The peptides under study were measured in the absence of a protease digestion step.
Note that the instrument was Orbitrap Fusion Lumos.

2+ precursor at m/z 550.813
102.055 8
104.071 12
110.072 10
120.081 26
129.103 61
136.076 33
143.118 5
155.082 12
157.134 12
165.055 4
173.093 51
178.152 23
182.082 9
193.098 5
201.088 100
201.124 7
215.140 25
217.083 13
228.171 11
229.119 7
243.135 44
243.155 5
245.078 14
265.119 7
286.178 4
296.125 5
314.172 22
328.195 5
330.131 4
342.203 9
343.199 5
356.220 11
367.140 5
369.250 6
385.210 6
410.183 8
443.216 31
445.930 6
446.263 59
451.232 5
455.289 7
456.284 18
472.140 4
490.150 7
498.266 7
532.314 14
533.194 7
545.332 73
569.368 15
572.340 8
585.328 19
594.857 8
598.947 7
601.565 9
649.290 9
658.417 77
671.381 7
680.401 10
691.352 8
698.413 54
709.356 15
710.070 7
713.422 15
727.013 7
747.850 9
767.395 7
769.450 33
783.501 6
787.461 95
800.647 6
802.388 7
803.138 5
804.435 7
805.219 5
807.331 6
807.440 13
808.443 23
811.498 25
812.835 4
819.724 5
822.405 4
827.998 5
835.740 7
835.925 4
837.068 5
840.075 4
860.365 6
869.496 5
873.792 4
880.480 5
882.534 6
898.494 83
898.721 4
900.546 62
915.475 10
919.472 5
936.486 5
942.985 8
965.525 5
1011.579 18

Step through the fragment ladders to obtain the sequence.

The precursor sits at m/z 550.813 with charge 2+, so the neutral mass is 1099.611 Da.

y series, C-terminal end first, starting from the mass of water plus a proton (19.018):
y(n) 446.263: +427.245 = a gap, left open
y(n) 545.332: +99.069 = V
y(n) 658.417: +113.085 = L/I
y(n) 787.461: +129.044 = E
y(n) 900.546: +113.085 = L/I
The last y ion falls 200.07 short of MH+, which corresponds to a mass that would fit A + E, or C + P

b ions, from the N-terminus, starting at a proton (1.007):
b2 201.088: +200.081 = a mass that would fit A + E, or C + P
b3 314.172: +113.084 = L/I
b4 443.216: +129.044 = E
b(n) 898.494: +455.278 = a gap, left open
b(n) 1011.579: +113.085 = L/I
From the last b ion up to MH+ less water: 71.03 = A

Joining the ladders at b 898.494 and y 446.263: 243.13 = a mass that would fit D + K, or R + S

Putting the steps together: [200.081 Da]LELV[243.13 Da]LA. This is not a full sequence. I and L are not distinguished.

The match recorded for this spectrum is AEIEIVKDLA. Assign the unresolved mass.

- AE: calculated 200.080, observed 200.081
- KD: calculated 243.122, observed 243.13
Calculated mass 1099.612 Da; observed 1099.611 Da.

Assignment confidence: firm
Ion assignments: 201.088 = b2 | 787.461 = y7 | 898.494 = b8 | 658.417 = y6 | 545.332 = y5 | 900.546 = y8 | 446.263 = y4 | 173.093 = a2 | 243.135 = internal EI | 769.450 = y7-H2O | 443.216 = b4 | 215.140 = internal EI-CO | 314.172 = b3 | 456.284 = internal IVKD | 1011.579 = b9 | 356.220 = internal IEI | 228.171 = internal VK | 342.203 = internal EIV | 102.055 = imm(E) | 201.124 = internal DL-CO | 229.119 = internal DL | 455.289 = internal IEIV | 882.534 = y8-H2O | 343.199 = internal VKD | 880.480 = b8-H2O | 286.178 = a3